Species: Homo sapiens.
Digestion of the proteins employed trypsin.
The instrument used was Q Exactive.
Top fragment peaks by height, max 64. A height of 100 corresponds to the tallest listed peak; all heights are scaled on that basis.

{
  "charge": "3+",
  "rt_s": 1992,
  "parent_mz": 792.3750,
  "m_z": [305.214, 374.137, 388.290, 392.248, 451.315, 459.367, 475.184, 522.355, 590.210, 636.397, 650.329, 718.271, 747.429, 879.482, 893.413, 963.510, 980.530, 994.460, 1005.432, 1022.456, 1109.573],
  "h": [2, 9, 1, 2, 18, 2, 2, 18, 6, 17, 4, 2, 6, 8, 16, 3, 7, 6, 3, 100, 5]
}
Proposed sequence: [TMTpro]-SEENEEPM[Oxidation]ETDQNAK[TMTpro], probability 0.98
Chemical formula: C84[13C]14H157N21[15N]4O40S
Monoisotopic mass: 2374.1091 Da
Mass error: -2.5 ppm
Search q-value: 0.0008
Protein: Heat shock 70 kDa protein 4 (HSPA4, P34932)
Protein's organism: Homo sapiens
Observed mass: 2374.103 Da
Explained peaks: 451.315 -> y1; 522.355 -> y2; 636.397 -> y3; 879.482 -> y5; 980.530 -> y6; 1109.573 -> y7; 392.248 -> b1; 650.329 -> b3; 893.413 -> b5; 1022.456 -> b6; 747.429 -> y4-NH3; 963.510 -> y6-NH3; 1005.432 -> b6-NH3; 994.460 -> a6; 374.137 -> int(EPM[Oxidation]); 475.184 -> int(PM[Oxidation]ET); 590.210 -> int(PM[Oxidation]ETD); 718.271 -> int(PM[Oxidation]ETDQ); 305.214 -> tag ion